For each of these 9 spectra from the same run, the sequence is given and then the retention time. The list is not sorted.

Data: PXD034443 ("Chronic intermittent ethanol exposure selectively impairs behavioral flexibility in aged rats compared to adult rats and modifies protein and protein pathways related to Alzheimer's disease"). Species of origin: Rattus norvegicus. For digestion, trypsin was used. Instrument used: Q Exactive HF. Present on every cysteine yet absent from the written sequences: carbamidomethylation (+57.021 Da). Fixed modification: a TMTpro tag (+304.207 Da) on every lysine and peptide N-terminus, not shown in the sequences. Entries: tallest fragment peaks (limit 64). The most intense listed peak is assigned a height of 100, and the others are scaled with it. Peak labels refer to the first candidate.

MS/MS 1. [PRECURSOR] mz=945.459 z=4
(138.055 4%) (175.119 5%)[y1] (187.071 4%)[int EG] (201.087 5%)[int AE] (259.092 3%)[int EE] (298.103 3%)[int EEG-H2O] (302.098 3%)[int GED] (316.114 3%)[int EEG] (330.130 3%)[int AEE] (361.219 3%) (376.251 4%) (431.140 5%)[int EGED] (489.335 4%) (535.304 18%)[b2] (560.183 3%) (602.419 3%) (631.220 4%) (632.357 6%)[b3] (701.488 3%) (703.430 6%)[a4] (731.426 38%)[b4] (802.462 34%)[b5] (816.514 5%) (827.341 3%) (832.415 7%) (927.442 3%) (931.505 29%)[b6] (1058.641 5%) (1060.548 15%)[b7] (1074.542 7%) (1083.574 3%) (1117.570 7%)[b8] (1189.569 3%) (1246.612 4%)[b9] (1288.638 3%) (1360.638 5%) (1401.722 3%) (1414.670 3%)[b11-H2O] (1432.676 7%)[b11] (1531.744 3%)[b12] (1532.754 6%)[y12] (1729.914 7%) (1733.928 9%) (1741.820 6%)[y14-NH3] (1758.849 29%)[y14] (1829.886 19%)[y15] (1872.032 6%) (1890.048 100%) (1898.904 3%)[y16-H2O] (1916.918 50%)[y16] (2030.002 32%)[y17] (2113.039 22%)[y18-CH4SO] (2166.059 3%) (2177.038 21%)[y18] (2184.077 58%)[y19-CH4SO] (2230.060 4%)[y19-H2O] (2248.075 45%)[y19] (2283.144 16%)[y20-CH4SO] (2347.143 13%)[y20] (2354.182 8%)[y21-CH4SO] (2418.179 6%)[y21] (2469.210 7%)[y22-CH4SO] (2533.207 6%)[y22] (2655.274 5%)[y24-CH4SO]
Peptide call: TEPVAEEGEDAVAM[Oxidation]LSAPETLTEEEQEELRR - confident
RT: 78.9 min

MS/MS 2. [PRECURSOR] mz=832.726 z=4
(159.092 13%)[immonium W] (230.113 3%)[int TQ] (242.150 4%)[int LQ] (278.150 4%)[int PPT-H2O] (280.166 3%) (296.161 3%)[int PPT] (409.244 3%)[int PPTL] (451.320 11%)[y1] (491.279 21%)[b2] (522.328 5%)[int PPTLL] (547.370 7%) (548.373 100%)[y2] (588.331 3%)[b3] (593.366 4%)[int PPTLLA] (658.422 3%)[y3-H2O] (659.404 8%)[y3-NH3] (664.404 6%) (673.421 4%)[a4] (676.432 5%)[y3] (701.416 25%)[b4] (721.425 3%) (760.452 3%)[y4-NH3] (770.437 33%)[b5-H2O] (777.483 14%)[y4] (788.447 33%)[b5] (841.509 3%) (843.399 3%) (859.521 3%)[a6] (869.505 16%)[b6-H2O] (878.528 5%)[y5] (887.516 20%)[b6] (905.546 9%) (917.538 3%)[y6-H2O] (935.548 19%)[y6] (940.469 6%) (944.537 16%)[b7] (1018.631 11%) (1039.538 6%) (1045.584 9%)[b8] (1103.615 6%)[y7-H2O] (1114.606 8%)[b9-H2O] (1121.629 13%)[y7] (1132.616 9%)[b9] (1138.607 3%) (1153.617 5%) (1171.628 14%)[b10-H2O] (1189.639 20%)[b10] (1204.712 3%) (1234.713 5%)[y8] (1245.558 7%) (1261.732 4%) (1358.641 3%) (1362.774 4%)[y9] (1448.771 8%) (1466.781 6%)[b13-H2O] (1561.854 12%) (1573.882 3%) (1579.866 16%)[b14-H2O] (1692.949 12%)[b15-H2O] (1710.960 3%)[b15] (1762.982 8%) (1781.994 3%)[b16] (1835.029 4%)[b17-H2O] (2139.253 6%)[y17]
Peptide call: GEPLSVGTSGPPTLLAALQLWGTTQPK - confident
RT: 104.6 min

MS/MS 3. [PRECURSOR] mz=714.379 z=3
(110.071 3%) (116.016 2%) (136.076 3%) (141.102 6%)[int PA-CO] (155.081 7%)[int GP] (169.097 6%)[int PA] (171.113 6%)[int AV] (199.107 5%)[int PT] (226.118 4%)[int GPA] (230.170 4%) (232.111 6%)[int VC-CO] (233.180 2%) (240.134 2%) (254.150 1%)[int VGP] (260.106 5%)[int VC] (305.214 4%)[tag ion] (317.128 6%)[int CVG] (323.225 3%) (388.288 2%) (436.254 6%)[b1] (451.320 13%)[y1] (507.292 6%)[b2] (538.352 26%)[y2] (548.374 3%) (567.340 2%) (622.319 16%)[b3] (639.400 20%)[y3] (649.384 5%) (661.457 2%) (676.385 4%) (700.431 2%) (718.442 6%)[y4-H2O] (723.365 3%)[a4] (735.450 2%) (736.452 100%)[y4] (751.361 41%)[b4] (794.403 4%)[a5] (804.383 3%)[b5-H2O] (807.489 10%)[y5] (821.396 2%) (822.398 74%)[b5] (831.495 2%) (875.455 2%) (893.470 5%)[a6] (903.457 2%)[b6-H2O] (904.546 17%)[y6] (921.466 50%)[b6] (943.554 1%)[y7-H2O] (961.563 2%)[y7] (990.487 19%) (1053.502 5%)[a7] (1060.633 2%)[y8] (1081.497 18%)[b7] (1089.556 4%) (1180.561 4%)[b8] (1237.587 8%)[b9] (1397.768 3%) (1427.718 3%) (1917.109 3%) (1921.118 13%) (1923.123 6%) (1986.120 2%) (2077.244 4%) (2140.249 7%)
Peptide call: MADEAVCVGPAPTSK - confident
RT: 58.7 min

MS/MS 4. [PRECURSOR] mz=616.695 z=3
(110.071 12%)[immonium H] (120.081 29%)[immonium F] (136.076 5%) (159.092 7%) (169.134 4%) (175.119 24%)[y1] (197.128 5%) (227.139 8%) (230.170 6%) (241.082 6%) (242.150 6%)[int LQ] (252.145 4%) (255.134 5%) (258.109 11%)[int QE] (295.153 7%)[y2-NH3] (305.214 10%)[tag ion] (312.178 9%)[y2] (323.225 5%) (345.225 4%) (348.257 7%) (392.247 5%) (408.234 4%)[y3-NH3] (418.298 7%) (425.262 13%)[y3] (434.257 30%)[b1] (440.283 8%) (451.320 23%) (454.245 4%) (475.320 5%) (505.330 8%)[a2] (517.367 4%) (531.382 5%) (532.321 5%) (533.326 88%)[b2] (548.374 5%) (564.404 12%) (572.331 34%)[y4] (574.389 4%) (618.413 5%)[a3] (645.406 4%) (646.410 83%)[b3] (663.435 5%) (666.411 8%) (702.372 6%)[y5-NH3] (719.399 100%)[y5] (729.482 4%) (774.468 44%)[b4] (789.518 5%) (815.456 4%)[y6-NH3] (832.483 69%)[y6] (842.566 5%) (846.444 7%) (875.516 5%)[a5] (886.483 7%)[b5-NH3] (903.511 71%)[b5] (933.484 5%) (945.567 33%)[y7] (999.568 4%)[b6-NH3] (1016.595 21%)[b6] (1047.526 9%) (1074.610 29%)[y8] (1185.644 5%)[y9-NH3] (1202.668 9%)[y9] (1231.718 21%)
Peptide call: EVLQELIFFLHR - confident
RT: 100.2 min

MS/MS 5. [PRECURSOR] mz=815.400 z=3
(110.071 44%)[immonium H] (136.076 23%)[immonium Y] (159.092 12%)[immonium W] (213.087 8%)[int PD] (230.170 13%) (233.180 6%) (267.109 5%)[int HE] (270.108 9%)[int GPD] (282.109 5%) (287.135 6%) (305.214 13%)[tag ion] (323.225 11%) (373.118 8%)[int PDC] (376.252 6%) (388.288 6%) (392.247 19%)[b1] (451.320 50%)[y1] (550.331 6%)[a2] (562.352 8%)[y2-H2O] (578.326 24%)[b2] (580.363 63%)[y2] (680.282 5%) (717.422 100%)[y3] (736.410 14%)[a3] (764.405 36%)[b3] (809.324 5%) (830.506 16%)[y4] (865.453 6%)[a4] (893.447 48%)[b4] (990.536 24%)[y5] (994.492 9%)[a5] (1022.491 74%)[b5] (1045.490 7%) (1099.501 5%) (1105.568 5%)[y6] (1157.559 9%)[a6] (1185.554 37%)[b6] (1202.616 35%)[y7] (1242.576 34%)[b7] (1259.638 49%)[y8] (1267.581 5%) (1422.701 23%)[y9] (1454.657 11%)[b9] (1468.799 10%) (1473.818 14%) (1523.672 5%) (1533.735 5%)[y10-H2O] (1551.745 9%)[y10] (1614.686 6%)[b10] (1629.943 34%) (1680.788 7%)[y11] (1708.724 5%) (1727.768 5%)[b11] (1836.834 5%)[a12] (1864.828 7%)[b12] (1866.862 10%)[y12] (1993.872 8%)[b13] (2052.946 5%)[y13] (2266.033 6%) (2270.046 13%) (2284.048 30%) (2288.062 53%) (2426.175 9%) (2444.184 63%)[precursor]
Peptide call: SWWEEYGPDCLHEK - confident
RT: 70.5 min

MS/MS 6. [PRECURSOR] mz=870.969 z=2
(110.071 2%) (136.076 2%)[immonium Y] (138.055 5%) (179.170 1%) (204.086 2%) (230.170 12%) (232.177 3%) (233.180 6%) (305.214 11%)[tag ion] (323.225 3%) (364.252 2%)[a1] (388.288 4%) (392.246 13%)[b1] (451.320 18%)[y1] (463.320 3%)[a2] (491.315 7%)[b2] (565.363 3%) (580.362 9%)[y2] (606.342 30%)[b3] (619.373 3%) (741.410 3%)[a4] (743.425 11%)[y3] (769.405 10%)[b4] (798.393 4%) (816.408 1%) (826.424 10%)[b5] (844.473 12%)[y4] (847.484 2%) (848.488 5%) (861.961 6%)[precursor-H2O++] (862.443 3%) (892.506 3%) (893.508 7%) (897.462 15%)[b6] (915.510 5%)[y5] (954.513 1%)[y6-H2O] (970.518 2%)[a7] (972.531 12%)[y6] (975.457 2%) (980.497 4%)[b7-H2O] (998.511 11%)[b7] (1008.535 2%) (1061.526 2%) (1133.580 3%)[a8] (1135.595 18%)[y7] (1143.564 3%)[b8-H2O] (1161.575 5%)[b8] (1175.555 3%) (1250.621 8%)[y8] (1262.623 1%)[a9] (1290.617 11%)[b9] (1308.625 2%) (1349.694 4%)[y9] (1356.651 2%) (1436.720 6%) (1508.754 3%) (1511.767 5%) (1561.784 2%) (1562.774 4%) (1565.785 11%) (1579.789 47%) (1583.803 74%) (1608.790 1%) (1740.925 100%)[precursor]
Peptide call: SVDYGATYEK - confident
RT: 48.1 min

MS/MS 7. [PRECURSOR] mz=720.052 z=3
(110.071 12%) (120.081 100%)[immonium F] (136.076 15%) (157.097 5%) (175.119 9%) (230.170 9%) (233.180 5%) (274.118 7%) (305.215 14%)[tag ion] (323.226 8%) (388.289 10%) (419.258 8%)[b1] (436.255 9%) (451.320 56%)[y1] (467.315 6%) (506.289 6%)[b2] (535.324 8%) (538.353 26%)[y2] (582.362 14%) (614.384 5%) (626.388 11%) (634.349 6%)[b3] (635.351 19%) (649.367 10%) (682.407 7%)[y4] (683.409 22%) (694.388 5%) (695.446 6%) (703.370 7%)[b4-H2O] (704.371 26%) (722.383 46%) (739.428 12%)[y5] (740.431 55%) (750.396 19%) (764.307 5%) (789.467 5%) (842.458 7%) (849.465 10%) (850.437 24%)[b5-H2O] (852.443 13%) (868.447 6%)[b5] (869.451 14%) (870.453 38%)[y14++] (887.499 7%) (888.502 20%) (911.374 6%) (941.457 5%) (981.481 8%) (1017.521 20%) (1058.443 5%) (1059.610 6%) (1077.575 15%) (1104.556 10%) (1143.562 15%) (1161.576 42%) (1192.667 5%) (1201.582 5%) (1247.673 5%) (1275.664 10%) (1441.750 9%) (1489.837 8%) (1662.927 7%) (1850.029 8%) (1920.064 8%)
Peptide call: NSQSFFSGLFGGSSK - confident
RT: 87.1 min

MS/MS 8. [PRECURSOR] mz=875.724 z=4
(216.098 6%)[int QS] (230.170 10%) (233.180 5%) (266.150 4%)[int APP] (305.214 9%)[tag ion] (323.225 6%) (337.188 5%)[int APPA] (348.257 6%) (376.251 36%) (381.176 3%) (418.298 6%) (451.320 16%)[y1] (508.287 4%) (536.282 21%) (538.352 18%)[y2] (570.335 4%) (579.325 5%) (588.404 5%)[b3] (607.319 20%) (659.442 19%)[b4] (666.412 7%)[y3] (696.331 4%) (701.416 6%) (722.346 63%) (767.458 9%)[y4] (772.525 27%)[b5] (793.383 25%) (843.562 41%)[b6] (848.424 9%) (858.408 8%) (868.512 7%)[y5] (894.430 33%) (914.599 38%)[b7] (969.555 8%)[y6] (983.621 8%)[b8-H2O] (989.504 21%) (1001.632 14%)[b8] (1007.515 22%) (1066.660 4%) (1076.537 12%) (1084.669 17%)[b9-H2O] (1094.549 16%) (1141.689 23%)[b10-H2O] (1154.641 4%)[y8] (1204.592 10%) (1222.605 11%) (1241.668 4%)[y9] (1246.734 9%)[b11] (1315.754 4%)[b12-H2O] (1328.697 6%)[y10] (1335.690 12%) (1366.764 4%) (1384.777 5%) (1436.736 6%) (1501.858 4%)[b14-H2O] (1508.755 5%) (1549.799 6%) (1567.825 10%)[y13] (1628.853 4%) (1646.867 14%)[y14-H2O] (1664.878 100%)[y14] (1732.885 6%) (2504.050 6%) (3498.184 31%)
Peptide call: VLAALAASTGSSSVASSAPPAASSGQTTTQSK - confident
RT: 79.2 min

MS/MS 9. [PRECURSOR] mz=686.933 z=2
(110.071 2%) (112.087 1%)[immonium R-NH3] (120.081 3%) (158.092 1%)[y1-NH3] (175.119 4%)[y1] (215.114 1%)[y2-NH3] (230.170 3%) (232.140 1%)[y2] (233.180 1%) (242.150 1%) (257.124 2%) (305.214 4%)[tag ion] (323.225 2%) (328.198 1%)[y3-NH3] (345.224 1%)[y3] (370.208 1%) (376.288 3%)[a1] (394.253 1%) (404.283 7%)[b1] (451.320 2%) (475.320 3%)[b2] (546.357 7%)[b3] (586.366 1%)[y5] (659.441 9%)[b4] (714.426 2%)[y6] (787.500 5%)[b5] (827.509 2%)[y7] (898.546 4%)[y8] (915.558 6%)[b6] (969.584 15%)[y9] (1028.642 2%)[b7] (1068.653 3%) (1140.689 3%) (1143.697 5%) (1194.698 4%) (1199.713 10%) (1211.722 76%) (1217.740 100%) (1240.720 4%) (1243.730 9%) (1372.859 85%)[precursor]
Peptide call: VAAIQQILGR - confident
RT: 80.4 min